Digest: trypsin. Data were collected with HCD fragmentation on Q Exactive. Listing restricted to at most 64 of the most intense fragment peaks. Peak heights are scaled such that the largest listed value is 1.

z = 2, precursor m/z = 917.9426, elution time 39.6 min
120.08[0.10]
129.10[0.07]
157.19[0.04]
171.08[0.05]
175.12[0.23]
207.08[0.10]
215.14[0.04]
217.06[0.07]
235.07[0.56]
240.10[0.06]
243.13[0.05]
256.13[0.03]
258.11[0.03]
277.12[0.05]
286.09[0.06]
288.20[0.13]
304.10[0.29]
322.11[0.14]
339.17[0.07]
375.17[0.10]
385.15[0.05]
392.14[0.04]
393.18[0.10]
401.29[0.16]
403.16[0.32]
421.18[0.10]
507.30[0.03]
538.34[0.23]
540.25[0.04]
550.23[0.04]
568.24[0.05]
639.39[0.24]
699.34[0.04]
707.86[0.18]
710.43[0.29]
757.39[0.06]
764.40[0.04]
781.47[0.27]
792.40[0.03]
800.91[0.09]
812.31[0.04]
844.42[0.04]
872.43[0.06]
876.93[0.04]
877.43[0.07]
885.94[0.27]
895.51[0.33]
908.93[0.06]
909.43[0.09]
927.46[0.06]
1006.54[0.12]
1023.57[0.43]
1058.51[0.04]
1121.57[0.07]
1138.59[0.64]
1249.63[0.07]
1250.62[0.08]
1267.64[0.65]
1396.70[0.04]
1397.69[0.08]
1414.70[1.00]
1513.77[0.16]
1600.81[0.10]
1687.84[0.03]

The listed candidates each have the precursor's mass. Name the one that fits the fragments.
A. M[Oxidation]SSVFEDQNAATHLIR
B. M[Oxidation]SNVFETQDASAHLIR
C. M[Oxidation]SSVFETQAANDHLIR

Option A. Series b and y, matched ions: 24 for A, 9 for B and 18 for C.

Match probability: 99%
Peak identities:
- 1414.70: y12
- 1267.64: y11
- 1138.59: y10
- 235.07: b2
- 1023.57: y9
- 895.51: y8
- 403.16: b4-18
- 710.43: y6
- 304.10: b3-18
- 781.47: y7
- 885.94: parent-64^2
- 639.39: y5
- 538.34: y4
- 175.12: y1
- 707.86: y12^2
- 1513.77: y13
- 401.29: y3
- 322.11: b3
- 288.20: y2
- 1006.54: y9-17
- 207.08: a2
- 120.08: imm. F
- 1600.81: y14
- 393.18: a4
- 421.18: b4
- 800.91: y14^2
- 909.43: parent-17^2
- 1250.62: y11-17
- 1397.69: y12-17
- 1249.63: y11-18
- 1121.57: y10-17
- 217.06: b2-18
- 757.39: y13^2
- 908.93: parent-18^2
- 171.08: b2-64
- 277.12: int FE
- 568.24: b5
- 844.42: y15^2
- 1396.70: y12-18
- 812.31: b7
- 540.25: a5
- 699.34: y12-17^2
- 550.23: b5-18
- 392.14: int FED
- 1687.84: y15
- 792.40: y14-17^2
- 258.11: b3-64
Another precursor seems to contribute: ELFYKADGESC[Carbamidomethyl]SASM[Oxidation]MYQEGKFR [z=3] - b2 243.13, y4 507.30, y6 764.40, y7 927.46, y8 1058.51